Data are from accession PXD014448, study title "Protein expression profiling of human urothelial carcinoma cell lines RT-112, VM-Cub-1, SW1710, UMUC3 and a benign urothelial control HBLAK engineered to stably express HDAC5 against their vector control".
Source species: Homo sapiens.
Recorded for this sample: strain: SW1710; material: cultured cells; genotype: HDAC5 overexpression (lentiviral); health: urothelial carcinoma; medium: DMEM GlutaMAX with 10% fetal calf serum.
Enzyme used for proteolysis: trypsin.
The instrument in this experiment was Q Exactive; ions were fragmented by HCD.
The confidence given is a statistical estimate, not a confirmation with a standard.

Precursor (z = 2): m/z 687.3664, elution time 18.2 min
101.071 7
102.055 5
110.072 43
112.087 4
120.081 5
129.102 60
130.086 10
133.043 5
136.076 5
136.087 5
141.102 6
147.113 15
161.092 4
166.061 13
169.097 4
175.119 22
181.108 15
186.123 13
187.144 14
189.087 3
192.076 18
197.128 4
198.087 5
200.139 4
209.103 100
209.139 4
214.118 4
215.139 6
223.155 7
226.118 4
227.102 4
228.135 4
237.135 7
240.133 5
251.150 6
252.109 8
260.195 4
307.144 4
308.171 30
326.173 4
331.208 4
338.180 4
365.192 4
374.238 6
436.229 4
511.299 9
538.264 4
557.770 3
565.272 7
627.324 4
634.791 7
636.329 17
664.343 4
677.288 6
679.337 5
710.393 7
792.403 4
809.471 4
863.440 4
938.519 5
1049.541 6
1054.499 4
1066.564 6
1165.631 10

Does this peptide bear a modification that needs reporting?
No, there is none to report.

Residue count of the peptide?
Number of residues: 12.

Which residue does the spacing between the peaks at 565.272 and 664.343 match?
The spacing comes out at 99.071. That corresponds to valine (V), residue mass 99.068.

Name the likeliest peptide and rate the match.
AHVQEVAQHNLK
Posterior probability: 0.99
Other candidates: none close

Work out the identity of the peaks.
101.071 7 immonium Q
102.055 5 immonium E
110.072 43 immonium H
112.087 4 ?
120.081 5 ?
129.102 60 y1-H2O
130.086 10 y1-NH3
133.043 5 ?
136.076 5 ?
136.087 5 ?
141.102 6 ?
147.113 15 y1
161.092 4 ?
166.061 13 ?
169.097 4 ?
175.119 22 ?
181.108 15 a2
186.123 13 ?
187.144 14 ?
189.087 3 ?
192.076 18 ?
197.128 4 ?
198.087 5 ?
200.139 4 int VQ-CO
209.103 100 b2
209.139 4 int HV-CO
214.118 4 ?
215.139 6 ?
223.155 7 ?
226.118 4 ?
227.102 4 ?
228.135 4 int VQ
237.135 7 int HV
240.133 5 ?
251.150 6 ?
252.109 8 int HN
260.195 4 y2
307.144 4 ?
308.171 30 b3
326.173 4 ?
331.208 4 ?
338.180 4 ?
365.192 4 int HVQ
374.238 6 y3
436.229 4 b4
511.299 9 y4
538.264 4 ?
557.770 3 b10^2
565.272 7 b5
627.324 4 ?
634.791 7 ?
636.329 17 ?
664.343 4 b6
677.288 6 ?
679.337 5 ?
710.393 7 y6
792.403 4 ?
809.471 4 ?
863.440 4 b8
938.519 5 ?
1049.541 6 y9-NH3
1054.499 4 ?
1066.564 6 y9
1165.631 10 y10